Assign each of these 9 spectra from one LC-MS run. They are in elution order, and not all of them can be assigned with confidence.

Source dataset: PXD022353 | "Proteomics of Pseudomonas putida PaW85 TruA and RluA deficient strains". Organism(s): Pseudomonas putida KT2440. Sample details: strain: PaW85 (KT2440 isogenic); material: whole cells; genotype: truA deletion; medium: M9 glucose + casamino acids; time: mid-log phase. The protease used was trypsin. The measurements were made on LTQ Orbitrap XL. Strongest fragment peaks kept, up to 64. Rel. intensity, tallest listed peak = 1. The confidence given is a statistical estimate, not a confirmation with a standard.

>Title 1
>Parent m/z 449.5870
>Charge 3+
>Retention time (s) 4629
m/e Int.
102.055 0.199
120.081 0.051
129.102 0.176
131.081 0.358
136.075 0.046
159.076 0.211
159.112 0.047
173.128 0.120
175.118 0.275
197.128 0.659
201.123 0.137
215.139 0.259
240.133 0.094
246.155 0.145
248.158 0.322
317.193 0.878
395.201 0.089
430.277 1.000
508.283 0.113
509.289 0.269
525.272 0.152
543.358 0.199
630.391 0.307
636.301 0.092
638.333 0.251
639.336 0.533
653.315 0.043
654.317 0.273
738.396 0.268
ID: SAEKGGSVSLLAAR at M+1
How sure: 99%
Matched intensity: 51% | Protein's organism: Pseudomonas putida | Order not fixed by the main ion series: S1-A2, E3-V8
Fragment annotation: 102.055 -> Imm-E; 131.081 -> a2; 159.076 -> b2; 173.128 -> internal-SL-28; 175.118 -> y1; 201.123 -> internal-SL; 246.155 -> y2; 317.193 -> y3; 430.277 -> y4; 543.358 -> y5; 630.391 -> y6

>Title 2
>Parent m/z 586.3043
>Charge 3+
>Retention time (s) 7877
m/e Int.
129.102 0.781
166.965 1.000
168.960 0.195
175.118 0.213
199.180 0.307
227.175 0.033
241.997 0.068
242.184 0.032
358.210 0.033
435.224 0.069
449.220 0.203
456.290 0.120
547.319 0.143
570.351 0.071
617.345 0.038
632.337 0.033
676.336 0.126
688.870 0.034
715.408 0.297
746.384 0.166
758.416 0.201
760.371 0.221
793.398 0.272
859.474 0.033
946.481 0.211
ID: NRFAVGDHLELMTPR at M+1
How sure: 65%
Alternatives: NRFGLGDHLELMTPR at M+1 - 25%
The fragments do not clearly separate these candidates.
Fragment annotation for the first candidate: 175.118 -> y1; 449.220 -> b8^2; 617.345 -> y5; 746.384 -> y6; 760.371 -> b7; 859.474 -> y7

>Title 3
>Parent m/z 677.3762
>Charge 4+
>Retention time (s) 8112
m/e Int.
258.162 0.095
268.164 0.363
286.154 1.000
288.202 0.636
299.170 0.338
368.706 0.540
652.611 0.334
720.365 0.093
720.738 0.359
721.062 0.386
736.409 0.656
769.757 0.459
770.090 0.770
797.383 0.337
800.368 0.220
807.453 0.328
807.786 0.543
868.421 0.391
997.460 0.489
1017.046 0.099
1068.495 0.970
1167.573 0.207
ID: VWIFKGEVIGGRQEELKPQAPAPR at M+1
How sure: 55%
Fragment annotation: 258.162 -> a2; 286.154 -> b2; 368.706 -> y7^2; 720.738 -> y20^3; 736.409 -> y7; 769.757 -> y21^3; 770.090 -> y21^3 M+1; 807.453 -> y22^3; 807.786 -> y22^3 M+1

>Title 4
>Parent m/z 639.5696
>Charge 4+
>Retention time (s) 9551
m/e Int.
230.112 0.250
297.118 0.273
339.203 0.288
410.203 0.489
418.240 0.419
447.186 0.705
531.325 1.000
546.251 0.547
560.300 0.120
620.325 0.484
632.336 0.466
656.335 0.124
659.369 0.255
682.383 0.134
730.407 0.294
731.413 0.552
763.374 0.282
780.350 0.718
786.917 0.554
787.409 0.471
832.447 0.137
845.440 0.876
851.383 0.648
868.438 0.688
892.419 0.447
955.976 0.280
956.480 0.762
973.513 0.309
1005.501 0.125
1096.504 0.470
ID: PSFDVVSELDKHEVQN[Deamidated]AVDNAIK
How sure: 85%
Matched intensity: 32% | Protein's organism: Pseudomonas putida | Order not fixed by the main ion series: P1-D4, S7-V14, D19-K23
Fragment annotation: 447.186 -> b4; 546.251 -> b5; 560.300 -> y5; 659.369 -> y6; 730.407 -> y7; 845.440 -> y8; 955.976 -> y17^2; 956.480 -> b9-18; 973.513 -> y9; 1005.501 -> y18^2

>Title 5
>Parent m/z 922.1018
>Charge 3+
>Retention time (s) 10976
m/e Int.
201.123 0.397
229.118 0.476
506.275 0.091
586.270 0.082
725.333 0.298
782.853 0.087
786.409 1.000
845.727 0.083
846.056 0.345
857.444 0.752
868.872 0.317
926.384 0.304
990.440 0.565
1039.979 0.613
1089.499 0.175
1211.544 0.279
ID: DILDEVVKDGDDSQRQEAEDMLSR at M+1
How sure: 90%
Matched intensity: 70% | Protein's organism: Pseudomonas putida | Order not fixed by the main ion series: D1-I2, D4-E5, G10-D11, S13-D20, M21-R24
Fragment annotation: 201.123 -> a2; 229.118 -> b2; 506.275 -> y4; 586.270 -> b5; 725.333 -> y12^2; 782.853 -> y13^2; 845.727 -> y22^3; 846.056 -> y22^3 M+1; 868.872 -> y15^2; 926.384 -> y16^2; 990.440 -> y17^2; 1039.979 -> y18^2; 1089.499 -> y19^2; 1211.544 -> y21^2

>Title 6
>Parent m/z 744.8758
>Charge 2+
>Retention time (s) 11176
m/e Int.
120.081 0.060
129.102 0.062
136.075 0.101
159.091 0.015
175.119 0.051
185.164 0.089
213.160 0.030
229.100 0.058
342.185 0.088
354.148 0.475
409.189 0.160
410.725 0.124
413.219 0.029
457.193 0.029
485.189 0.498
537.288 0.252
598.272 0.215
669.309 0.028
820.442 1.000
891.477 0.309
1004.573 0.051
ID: C[Pyro-carbamidomethyl]LPMLAPSVPHQR
How sure: 70%
Fragment annotation: 175.119 -> y1; 229.100 -> a2; 342.185 -> internal-LPM; 354.148 -> b3; 410.725 -> y7^2; 413.219 -> internal-PMLA; 457.193 -> a4; 485.189 -> b4; 537.288 -> y4; 598.272 -> b5; 669.309 -> b6; 820.442 -> y7; 891.477 -> y8; 1004.573 -> y9

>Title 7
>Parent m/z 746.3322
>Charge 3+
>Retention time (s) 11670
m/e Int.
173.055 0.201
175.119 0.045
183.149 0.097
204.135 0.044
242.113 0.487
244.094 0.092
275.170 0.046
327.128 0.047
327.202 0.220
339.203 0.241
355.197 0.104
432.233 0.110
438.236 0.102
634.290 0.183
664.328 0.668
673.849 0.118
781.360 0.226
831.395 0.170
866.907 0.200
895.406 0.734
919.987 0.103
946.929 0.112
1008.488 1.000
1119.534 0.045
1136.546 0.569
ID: N[Deamidated]GATC[Carbamidomethyl]AFVDAEHALDPEYAGK
How sure: 90%
Matched intensity: 28% | Protein's organism: Pseudomonas putida | Order not fixed by the main ion series: N1-G2, F7-D15, P16-E17, G20-K21
Fragment annotation: 173.055 -> b2; 204.135 -> y2; 244.094 -> b3; 275.170 -> y3; 327.128 -> b4-18; 438.236 -> y4; 664.328 -> y6; 831.395 -> y15^2; 866.907 -> y16^2; 946.929 -> y17^2

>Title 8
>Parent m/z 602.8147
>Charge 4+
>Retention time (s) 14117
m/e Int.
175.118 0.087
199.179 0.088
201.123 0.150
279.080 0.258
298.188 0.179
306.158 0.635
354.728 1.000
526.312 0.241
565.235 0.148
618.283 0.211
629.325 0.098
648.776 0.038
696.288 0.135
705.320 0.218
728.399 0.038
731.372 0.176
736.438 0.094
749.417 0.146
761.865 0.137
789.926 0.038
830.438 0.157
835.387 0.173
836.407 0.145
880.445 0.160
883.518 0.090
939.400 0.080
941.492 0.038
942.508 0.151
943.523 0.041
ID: VGVRNPLFLLDEIDKMGSDMR at M+3
How sure: 99%
Matched intensity: 40% | Protein's organism: Pseudomonas putida | Order not fixed by the main ion series: V1-N5, P6-L7, D11-I13, D14-K15, G17-D19
Fragment annotation: 175.118 -> y1; 306.158 -> y2; 526.312 -> b5; 565.235 -> y5; 648.776 -> y11^2; 696.288 -> y6; 705.320 -> y12^2; 736.438 -> b7; 761.865 -> y13^2; 835.387 -> y14^2; 883.518 -> b8; 939.400 -> y8

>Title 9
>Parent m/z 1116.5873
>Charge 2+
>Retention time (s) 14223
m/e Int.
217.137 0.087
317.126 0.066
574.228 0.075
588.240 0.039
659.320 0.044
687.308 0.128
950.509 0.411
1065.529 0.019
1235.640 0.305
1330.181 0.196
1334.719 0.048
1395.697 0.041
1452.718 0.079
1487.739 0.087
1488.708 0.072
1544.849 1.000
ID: ALADC[Carbamidomethyl]GVPLVGLDPAMTLVYR at M+1
How sure: 90%
Matched intensity: 76% | Protein's organism: Pseudomonas putida | Order not fixed by the main ion series: A1-G6, P8-L9, G11-L12, P14-R21
Fragment annotation: 317.126 -> internal-C[Carbamidomethyl]GV; 588.240 -> b6; 659.320 -> a7; 687.308 -> b7; 950.509 -> y8; 1065.529 -> y9; 1235.640 -> y11; 1334.719 -> y12; 1544.849 -> y14